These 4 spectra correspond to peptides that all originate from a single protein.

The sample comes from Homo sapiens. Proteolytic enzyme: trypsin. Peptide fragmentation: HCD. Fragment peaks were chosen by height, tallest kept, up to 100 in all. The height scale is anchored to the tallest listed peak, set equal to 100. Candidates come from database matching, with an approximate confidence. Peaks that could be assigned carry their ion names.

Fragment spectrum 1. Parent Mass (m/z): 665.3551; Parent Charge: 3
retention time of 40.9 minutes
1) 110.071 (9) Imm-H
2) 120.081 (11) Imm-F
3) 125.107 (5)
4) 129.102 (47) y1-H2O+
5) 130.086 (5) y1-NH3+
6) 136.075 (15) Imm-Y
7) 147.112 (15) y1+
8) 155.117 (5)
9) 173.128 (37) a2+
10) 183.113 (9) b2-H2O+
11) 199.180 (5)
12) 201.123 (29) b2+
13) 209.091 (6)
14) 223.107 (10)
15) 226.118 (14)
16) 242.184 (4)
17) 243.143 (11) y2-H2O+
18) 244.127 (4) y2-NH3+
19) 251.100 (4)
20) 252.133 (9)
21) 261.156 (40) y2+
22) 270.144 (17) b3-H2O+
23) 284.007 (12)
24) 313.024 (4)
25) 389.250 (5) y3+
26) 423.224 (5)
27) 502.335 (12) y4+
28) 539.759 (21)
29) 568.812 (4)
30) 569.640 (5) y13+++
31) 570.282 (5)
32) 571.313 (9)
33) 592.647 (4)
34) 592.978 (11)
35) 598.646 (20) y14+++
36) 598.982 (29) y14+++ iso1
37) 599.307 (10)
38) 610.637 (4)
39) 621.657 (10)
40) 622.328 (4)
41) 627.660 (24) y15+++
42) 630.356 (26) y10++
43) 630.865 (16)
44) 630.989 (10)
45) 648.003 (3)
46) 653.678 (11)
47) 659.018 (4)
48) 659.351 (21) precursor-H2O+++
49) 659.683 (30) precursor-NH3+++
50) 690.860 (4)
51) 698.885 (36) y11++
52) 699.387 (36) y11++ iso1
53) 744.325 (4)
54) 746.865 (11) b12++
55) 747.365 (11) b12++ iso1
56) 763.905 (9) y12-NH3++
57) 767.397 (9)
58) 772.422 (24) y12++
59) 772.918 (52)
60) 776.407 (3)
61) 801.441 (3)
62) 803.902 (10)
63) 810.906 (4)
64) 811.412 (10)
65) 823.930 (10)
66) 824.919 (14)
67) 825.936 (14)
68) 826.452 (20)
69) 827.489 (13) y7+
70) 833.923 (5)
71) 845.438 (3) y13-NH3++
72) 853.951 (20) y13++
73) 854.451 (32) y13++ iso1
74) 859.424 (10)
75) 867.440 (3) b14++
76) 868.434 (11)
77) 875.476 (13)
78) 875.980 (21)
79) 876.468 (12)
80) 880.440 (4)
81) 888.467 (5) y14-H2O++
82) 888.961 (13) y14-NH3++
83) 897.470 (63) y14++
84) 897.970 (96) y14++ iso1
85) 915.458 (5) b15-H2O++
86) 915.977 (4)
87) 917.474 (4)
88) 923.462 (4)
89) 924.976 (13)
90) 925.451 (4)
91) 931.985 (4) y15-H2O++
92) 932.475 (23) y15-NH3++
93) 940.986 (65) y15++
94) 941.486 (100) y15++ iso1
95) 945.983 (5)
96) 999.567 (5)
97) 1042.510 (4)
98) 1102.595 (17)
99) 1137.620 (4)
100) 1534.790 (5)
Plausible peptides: {"LSSYFHFREPVELKNK": 0.99}

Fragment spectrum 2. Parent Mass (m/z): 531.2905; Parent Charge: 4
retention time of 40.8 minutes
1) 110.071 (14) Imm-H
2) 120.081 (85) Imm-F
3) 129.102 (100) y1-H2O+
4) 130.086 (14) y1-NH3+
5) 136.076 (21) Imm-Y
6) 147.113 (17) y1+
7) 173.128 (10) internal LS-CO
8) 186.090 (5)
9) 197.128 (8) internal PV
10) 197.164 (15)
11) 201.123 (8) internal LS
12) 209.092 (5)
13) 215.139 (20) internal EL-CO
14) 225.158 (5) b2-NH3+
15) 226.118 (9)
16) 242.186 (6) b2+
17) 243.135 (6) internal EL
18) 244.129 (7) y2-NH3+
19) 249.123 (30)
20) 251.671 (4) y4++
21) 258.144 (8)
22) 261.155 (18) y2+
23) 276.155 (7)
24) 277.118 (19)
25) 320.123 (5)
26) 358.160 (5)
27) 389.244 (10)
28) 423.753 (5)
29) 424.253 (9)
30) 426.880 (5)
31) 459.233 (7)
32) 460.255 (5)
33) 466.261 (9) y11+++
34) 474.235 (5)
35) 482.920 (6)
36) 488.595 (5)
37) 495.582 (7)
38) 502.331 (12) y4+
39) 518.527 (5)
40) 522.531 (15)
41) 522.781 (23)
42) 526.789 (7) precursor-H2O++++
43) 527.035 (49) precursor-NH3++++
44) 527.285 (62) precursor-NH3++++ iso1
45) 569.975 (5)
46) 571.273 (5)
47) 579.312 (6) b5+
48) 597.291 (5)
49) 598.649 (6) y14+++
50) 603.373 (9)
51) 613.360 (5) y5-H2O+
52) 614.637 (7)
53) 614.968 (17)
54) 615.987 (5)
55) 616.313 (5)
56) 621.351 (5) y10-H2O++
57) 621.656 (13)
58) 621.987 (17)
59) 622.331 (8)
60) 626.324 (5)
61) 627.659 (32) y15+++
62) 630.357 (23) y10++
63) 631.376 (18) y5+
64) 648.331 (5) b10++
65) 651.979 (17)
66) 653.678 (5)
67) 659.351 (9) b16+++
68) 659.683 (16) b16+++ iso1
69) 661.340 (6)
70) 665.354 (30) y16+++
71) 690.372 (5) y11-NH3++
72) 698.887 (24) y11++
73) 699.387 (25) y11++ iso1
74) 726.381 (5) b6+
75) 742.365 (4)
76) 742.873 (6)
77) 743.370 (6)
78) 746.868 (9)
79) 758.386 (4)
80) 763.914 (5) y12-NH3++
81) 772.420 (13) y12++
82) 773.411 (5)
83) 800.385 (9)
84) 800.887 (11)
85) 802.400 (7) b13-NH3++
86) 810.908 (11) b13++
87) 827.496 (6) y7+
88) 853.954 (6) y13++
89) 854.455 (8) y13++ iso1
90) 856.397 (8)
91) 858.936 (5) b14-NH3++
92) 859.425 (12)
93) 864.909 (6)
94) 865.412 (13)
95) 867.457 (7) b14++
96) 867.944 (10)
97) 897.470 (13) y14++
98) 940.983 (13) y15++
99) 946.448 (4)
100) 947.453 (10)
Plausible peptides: {"KLSSYFHFREPVELKNK": 0.99}

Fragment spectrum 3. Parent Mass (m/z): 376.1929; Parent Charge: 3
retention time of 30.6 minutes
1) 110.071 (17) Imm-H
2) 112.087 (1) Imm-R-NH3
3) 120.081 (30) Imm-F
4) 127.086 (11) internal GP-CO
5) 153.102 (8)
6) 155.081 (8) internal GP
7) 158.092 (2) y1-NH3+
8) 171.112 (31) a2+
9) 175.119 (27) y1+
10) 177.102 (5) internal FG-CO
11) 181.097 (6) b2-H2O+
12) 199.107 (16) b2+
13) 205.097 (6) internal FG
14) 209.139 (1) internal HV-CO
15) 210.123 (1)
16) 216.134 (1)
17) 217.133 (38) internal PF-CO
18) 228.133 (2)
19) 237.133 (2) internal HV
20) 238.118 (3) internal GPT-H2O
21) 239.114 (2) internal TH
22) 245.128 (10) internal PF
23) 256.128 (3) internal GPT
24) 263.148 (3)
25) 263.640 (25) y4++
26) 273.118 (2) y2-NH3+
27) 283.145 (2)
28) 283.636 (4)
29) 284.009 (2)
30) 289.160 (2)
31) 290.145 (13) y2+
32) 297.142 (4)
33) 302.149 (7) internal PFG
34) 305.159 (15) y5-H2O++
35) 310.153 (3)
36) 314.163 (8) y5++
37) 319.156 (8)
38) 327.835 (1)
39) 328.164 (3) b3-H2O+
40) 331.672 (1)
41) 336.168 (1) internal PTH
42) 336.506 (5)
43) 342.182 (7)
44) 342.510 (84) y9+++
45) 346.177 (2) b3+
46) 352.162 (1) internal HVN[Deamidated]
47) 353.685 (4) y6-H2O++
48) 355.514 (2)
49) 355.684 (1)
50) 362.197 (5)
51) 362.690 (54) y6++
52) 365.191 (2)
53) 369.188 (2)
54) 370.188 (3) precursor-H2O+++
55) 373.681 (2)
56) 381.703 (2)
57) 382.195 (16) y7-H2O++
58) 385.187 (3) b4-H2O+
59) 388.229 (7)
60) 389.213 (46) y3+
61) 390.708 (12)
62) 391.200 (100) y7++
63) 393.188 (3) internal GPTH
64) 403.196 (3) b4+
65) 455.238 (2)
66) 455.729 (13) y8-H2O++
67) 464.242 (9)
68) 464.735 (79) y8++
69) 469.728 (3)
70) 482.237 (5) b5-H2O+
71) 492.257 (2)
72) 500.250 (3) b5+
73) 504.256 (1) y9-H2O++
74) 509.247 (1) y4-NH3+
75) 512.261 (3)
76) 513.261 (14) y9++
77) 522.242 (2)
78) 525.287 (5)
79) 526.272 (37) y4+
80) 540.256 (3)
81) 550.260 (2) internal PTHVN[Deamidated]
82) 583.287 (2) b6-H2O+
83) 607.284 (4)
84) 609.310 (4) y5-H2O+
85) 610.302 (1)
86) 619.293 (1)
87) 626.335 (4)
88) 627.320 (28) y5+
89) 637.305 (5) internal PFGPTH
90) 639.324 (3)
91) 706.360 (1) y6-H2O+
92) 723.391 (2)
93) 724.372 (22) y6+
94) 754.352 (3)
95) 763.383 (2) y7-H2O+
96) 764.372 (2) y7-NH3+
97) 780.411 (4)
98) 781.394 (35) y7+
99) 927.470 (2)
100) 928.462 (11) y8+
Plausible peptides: {"TPFGPTHVN[Deamidated]R": 0.99}

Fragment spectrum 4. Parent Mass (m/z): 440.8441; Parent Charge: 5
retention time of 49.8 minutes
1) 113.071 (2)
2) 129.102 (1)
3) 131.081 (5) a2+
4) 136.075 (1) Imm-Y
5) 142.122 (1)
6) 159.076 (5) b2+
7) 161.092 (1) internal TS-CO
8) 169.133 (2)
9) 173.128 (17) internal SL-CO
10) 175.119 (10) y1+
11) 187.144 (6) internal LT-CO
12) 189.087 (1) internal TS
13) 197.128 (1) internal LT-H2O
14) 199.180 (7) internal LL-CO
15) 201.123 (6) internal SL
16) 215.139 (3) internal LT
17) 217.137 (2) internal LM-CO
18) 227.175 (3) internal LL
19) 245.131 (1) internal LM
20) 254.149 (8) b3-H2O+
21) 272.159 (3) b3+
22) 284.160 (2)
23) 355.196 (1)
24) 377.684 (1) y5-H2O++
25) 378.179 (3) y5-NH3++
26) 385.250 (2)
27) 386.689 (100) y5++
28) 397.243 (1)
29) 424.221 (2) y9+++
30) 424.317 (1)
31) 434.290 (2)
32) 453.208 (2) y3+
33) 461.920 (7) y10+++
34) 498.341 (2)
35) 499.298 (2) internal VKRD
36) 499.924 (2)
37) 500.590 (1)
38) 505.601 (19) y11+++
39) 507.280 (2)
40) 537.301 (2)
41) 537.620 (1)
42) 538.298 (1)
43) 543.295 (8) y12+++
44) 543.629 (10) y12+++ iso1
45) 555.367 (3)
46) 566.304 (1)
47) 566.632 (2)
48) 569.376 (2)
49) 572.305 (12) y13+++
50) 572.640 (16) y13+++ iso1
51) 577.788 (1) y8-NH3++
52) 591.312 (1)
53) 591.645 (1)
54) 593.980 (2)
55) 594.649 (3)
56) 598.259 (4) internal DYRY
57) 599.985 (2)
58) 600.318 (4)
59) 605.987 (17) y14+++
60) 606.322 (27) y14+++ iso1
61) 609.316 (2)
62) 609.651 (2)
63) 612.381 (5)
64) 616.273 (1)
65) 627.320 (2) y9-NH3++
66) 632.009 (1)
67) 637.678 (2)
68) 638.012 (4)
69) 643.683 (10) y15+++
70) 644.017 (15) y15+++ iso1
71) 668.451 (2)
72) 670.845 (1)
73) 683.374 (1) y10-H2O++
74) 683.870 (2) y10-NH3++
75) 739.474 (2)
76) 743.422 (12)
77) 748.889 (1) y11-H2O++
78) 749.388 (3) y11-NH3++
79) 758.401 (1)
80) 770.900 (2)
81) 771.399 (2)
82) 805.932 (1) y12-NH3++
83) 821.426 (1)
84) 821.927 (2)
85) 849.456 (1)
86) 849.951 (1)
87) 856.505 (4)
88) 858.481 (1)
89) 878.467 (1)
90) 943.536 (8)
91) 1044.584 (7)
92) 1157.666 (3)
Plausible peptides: {"ASLLTSLMLVKRDYRYDR": 0.99}

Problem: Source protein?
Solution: Radial spoke head protein 9 homolog (RSPH9, Q9H1X1).

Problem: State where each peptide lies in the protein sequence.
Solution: ASLLTSLMLVKRDYRYDR (26-43), TPFGPTHVNR (162-171), KLSSYFHFREPVELKNK (183-199), LSSYFHFREPVELKNK (184-199).

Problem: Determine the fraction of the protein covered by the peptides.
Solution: Of 276 residues, they cover 45 (16%).